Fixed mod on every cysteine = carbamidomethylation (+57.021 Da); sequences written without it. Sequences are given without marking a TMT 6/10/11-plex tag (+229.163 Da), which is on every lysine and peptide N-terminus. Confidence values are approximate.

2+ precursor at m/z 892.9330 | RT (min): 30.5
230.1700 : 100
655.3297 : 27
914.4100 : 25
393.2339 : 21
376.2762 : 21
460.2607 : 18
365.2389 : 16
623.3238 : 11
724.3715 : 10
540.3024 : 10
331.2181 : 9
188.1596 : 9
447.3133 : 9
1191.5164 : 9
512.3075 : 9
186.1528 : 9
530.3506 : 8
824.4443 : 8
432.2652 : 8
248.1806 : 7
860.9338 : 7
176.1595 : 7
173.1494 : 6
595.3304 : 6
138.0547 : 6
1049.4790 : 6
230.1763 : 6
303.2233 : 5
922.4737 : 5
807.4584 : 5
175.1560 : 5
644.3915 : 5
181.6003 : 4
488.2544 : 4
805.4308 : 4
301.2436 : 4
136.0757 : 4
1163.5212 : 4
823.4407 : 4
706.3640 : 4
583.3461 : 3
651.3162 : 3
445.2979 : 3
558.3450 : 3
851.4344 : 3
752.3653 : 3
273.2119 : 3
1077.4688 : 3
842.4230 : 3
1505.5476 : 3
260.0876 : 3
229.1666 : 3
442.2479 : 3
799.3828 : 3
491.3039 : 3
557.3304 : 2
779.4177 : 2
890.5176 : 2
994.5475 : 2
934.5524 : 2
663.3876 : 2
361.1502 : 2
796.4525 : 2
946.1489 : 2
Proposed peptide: YFDSGDYNM(ox)AK [0.99]
Calculated monoisotopic mass: 1783.8493 Da
Error: +1.2 ppm
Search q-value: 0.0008
Neutral mass: 1783.851 Da
Interpreted peaks:
376.28  y1
447.31  y2
393.23  b1
540.30  b2
655.33  b3
799.38  b5
914.41  b6
1077.47  b7
1191.52  b8
530.35  y3-CH4SO
644.39  y4-CH4SO
807.46  y5-CH4SO
365.24  a1
512.31  a2
1049.48  a7
1163.52  a8
860.93  parent-CH4SO++
260.09  DSG internal
136.08  immonium Y
230.17  cleaved tag

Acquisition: The sample material stems from Rattus norvegicus. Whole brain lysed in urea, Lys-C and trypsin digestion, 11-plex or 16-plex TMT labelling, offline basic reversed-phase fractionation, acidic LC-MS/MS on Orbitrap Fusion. The sample was digested using trypsin. For these measurements the instrument was Orbitrap Fusion and fragmentation was done by HCD.